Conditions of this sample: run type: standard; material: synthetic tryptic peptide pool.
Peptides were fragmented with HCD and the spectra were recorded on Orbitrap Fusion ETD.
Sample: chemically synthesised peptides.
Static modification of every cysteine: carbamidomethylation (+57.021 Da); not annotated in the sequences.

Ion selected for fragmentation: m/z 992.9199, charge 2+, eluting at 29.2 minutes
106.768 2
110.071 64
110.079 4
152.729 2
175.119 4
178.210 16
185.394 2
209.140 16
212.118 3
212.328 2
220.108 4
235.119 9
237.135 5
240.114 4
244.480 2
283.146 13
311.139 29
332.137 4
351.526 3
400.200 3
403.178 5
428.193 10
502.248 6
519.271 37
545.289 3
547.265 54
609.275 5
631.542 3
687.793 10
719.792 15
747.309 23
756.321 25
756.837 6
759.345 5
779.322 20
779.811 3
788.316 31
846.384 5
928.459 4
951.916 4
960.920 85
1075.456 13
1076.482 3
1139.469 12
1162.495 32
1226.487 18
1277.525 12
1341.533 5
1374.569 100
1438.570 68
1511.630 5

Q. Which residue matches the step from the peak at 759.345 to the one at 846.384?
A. A residue mass of 87.032, that of serine (S), matches the observed gap of 87.039.

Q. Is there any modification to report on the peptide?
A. Yes (oxidation on M15).

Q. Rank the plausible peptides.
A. FYVHPDSPCSGETWM(ox)R [high]

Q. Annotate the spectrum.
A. 110.071 immonium H, 175.119 y1, 209.140 int VH-CO, 235.119 int HP, 237.135 int VH, 283.146 a2, 311.139 b2, 400.200 int YVH, 519.271 a4, 545.289 y4-CH4SO, 547.265 b4, 609.275 y4, 687.793 y12-CH4SO(2+), 719.792 y12(2+), 756.321 y13-CH4SO(2+), 759.345 b6, 779.322 y13-H2O(2+), 779.811 y13-NH3(2+), 788.316 y13(2+), 846.384 b7, 960.920 precursor-CH4SO(2+), 1075.456 y9-CH4SO, 1139.469 y9, 1162.495 y10-CH4SO, 1226.487 y10, 1277.525 y11-CH4SO, 1341.533 y11, 1374.569 y12-CH4SO, 1438.570 y12, 1511.630 y13-CH4SO

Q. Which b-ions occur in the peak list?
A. b2, b4, b6 and b7.